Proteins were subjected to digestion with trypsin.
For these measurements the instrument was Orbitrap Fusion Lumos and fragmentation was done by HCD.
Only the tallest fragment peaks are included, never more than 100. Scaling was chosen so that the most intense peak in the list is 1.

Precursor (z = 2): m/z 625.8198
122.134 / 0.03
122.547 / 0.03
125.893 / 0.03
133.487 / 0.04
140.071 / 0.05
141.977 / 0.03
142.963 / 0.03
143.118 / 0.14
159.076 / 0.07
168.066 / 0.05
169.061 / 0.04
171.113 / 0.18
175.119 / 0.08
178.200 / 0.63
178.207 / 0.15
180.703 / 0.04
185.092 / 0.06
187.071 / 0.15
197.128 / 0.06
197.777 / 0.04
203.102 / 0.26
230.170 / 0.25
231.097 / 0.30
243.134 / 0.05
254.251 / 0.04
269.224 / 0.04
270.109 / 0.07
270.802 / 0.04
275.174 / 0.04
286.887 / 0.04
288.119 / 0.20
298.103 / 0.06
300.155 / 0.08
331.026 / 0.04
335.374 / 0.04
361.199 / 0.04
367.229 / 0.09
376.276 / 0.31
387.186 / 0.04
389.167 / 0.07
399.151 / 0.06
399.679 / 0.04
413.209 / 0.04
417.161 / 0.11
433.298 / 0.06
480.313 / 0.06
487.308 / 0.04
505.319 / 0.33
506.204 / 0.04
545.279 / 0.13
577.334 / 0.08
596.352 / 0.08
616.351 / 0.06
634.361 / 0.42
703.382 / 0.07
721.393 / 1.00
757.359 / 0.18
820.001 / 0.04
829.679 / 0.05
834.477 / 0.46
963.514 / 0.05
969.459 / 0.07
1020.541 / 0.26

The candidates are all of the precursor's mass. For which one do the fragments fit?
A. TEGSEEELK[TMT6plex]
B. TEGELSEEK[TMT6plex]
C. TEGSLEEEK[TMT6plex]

B: TEGELSEEK[TMT6plex]. A count of matched b and y ions gives 5 for A, 11 for B and 7 for C.

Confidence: confident
Assigned peaks: 159.076 (int. EG-CO); 169.061 (int. EG-H2O); 187.071 (int. EG); 203.102 (a2); 230.170 (whole tag); 231.097 (b2); 243.134 (int. EL); 270.109 (b3-H2O); 288.119 (b3); 300.155 (int. GEL); 361.199 (y4²⁺); 376.276 (y1); 387.186 (int. GELS); 389.167 (a4); 399.151 (b4-H2O); 417.161 (b4); 487.308 (y2-H2O); 505.319 (y2); 616.351 (y3-H2O); 634.361 (y3); 703.382 (y4-H2O); 721.393 (y4); 834.477 (y5); 963.514 (y6); 1020.541 (y7)